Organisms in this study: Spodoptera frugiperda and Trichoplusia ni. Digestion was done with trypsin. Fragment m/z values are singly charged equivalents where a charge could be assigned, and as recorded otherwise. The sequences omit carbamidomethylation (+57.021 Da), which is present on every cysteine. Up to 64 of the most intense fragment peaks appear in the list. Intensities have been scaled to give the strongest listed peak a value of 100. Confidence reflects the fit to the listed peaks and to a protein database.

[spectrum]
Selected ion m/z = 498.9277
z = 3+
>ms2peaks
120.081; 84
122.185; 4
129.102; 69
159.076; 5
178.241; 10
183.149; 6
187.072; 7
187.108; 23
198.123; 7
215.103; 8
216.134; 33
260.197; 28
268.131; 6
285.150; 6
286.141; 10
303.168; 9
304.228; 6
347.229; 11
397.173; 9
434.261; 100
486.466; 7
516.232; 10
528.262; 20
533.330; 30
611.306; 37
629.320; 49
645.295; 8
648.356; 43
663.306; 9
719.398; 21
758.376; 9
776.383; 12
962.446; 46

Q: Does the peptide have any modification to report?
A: Nope.

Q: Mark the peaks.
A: {"y4": 434.261, "imm(F)": 120.081, "b6": 629.320, "b9": 962.446, "y6": 648.356, "b6-H2O": 611.306, "internal SK": 216.134, "y5": 533.330, "y2": 260.197, "internal VS": 187.108, "y7": 719.398, "b5": 528.262, "b7": 776.383, "y3": 347.229, "internal PTSET": 516.232, "internal PTS": 286.141, "b7-H2O": 758.376, "internal SSK": 303.168, "internal DV": 215.103, "internal AD": 187.072, "internal SK-H2O": 198.123, "internal PTS-H2O": 268.131, "a2": 183.149, "internal AD-CO": 159.076}

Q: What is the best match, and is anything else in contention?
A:
1) IPTSETFADVSSKL | 0.98

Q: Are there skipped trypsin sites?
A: No cut occurred after K13, so the count is 1.